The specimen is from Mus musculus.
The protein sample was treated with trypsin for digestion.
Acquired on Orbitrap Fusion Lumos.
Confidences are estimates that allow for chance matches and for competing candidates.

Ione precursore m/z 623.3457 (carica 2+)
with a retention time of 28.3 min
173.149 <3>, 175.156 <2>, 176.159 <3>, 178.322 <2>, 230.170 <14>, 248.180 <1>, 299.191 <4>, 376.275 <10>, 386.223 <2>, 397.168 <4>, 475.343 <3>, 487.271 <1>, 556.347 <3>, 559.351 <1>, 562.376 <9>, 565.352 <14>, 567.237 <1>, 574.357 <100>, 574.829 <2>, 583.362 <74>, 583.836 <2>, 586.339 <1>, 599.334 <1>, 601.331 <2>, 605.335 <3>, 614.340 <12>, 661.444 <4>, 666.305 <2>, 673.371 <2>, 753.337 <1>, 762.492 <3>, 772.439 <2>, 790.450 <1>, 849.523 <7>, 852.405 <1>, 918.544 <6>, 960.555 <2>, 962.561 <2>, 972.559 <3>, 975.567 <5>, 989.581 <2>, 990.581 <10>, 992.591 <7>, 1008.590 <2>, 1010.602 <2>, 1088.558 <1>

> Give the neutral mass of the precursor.
1244.677 Da, where the mass equals 2 times (m/z − 1.00728).

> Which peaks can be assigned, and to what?
376.28: y1
475.34: y2
562.38: y3
661.44: y4
762.49: y5
849.52: y6
397.17: b1
386.22: b2-98
487.27: b3-98
567.24: b3-18
586.34: b4-98
666.31: b4-18
673.37: b5-98
753.34: b5-18
772.44: b6-98
852.41: b6-18
574.36: parent-98^2
614.34: parent-18^2
230.17: cleaved tag

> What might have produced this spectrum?
1) [TMT6plex]-S[Phospho]STVSVK[TMT6plex] (very strong, 99%)

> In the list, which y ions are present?
y1, y2, y3, y4, y5 and y6.

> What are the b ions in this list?
b1.

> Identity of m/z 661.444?
The peak at m/z 661.444 comes from y4, that is, the last 4 residues (VSVK), charge 1+.